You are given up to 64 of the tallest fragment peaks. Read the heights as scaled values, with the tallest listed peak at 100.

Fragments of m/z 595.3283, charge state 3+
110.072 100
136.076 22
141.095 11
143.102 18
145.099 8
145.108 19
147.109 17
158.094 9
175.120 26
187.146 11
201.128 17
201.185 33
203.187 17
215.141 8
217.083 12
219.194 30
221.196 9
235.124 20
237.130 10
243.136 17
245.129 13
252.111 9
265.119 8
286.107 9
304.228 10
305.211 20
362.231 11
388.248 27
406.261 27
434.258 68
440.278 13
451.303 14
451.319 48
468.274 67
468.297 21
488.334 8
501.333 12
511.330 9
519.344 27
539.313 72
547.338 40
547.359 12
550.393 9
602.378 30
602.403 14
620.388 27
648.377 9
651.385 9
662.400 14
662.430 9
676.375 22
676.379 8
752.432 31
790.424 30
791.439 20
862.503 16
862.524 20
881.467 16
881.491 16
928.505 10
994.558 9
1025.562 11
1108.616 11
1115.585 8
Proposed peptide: [iTRAQ8plex]-YAHNLETYLLSR - firm, 99%
Molecular formula: C74[13C]7H126N21[15N]O23 | Theoretical neutral mass: 1782.9571 Da | Error: +3.3 ppm | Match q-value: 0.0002 | Order not shown by the fragments: Y8-S11
Peak identities: {"imm H": 110.07, "imm Y": 136.08, "y1-17": 158.09, "y1": 175.12, "tag ion": 305.21, "a1": 440.28, "b1": 468.27, "b2": 539.31, "a3": 648.38, "y5": 651.39, "b3": 676.38, "y6": 752.43, "b4": 790.42, "y7": 881.47, "y8": 994.56, "y9": 1108.62, "b7-18": 1115.59}

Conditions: The biological material was derived from Arachis hypogaea. Recorded for this sample: run type: fraction series; material: shell; extract: high-pH reversed-phase peptide fraction; itraq channels: mixed treatment conditions. The digest was prepared with trypsin. Note that the instrument was TripleTOF 5600.